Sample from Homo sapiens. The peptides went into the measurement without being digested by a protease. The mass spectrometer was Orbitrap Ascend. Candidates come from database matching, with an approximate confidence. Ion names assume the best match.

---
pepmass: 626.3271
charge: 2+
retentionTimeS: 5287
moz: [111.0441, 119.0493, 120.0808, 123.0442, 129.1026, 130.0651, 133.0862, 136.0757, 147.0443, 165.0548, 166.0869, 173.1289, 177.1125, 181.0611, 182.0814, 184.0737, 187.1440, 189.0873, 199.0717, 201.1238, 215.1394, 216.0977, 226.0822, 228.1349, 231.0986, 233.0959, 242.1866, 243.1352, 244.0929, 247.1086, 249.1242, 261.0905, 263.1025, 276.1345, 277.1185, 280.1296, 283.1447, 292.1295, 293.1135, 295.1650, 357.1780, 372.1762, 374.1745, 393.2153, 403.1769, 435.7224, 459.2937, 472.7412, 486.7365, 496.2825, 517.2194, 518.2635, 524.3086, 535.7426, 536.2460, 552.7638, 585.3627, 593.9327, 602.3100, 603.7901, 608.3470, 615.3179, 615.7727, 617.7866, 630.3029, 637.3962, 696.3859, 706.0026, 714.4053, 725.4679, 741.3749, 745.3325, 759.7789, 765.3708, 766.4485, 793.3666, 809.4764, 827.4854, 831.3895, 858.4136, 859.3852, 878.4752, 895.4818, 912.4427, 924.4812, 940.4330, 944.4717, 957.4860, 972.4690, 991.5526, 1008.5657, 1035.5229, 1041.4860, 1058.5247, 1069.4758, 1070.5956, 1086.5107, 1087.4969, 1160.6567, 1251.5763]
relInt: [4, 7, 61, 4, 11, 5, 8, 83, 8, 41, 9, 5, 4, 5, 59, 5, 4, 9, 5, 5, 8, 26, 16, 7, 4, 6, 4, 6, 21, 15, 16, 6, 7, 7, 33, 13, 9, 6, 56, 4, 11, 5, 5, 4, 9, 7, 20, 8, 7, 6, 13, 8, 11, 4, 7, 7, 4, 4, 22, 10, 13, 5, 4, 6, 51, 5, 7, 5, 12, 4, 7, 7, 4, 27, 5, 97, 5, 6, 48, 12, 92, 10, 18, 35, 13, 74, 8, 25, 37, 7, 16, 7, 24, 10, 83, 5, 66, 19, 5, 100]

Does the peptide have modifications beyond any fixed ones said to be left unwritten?
Negative.

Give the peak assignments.
y1 +Y at 182.0814; y2 +L at 295.1650; y4 +KT at 524.3086; y5 +L at 637.3962; y6 +E at 766.4485; y7 +E at 895.4818; y8 +I at 1008.5657; b2 +NE at 244.0929; b3 +I at 357.1780; b8 at 957.4860; y8-NH3 at 991.5526; b2-H2O at 226.0822; a2 at 216.0977; imm Y at 136.0757

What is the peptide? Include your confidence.
NEIEELKTLY (near certain, 99%)
Likely also present: RMDNIYFEY (2+), giving b3 at 403.1769; b4 at 517.2194; b5 at 630.3029; b6 at 793.3666; b7 at 940.4330; b8 at 1069.4758